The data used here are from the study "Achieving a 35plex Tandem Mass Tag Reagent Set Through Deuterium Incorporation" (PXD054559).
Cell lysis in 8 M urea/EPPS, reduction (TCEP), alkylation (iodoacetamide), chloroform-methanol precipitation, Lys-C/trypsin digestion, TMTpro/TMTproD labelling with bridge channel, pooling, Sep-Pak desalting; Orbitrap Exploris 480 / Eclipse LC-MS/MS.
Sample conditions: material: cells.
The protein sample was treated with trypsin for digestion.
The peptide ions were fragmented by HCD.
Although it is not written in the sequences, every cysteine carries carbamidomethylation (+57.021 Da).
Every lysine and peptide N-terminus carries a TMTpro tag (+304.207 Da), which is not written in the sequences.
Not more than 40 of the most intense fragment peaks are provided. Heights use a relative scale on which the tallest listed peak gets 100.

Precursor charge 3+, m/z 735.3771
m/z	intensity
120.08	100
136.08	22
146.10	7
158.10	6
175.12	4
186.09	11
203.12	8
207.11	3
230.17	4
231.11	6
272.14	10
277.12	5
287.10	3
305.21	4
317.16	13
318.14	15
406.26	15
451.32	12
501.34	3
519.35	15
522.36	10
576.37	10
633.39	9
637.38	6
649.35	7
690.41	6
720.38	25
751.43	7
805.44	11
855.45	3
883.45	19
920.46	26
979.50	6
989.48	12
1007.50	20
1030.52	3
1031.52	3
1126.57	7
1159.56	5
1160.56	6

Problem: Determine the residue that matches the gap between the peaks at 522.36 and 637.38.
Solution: Delta = 115.02; match: aspartate (D) (residue mass 115.03).

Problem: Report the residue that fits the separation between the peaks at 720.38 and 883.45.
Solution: gap=163.07; residue=tyrosine (Y); residue mass=163.06

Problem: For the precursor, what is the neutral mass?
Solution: 2203.109 Da, obtained as 3 × (m/z − 1.00728).

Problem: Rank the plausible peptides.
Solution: ENTAYFEFFNDAK
P(correct): 99%

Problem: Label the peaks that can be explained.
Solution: 120.08 immonium F; 136.08 immonium Y; 277.12 FE internal; 305.21 whole tag; 406.26 a1; 451.32 y1; 522.36 y2; 637.38 y3; 649.35 b3; 720.38 b4; 751.43 y4; 855.45 a5; 883.45 b5; 1030.52 b6; 1031.52 b6 M+1; 1159.56 b7; 1160.56 b7 M+1

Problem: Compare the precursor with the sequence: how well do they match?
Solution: Expected m/z 735.3767; deviation +0.5 ppm.

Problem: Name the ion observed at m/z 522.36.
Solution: Ion: y2. m/z: 522.36. Corresponds to the last 2 residues (AK), charge 1+.